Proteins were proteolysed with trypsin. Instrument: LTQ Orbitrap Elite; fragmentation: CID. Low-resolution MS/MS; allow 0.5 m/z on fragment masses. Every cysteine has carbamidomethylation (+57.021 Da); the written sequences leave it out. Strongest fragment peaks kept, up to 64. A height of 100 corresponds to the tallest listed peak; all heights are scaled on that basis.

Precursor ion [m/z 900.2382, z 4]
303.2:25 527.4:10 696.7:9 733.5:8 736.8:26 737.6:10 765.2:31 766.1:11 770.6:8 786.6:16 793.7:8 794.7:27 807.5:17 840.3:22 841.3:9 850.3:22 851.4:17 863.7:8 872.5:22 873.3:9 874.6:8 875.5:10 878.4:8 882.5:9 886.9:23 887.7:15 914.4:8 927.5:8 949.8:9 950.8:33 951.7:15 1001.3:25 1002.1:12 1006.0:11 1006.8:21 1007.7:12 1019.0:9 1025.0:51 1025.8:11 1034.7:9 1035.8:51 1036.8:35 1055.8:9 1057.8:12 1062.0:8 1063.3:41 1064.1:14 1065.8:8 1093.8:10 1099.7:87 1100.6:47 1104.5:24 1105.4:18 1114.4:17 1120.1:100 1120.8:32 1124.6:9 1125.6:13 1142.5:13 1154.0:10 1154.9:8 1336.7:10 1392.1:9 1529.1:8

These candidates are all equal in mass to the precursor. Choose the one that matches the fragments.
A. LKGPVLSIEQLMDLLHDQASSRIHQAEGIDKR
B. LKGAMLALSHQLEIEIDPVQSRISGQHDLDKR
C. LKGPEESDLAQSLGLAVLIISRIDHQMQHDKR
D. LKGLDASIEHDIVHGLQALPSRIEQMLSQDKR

D, sequence LKGLDASIEHDIVHGLQALPSRIEQMLSQDKR. b and y ions with a match: 9 for A, 9 for B, 7 for C and 31 for D.

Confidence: 90%
Annotated peaks:
303.2 → y2
794.7 → y13^2
950.8 → y16^2
1035.8 → y18^2
1104.5 → y19^2
1154.0 → y20^2
807.5 → y21^3
1336.7 → y23^2
1025.0 → y27^3
1063.3 → y28^3
1120.1 → y30^3
527.4 → b5
927.5 → b9
696.7 → b13^2
765.2 → b14^2
793.7 → b15^2
850.3 → b16^2
914.4 → b17^2
949.8 → b18^2
1006.0 → b19^2
1099.7 → b30^3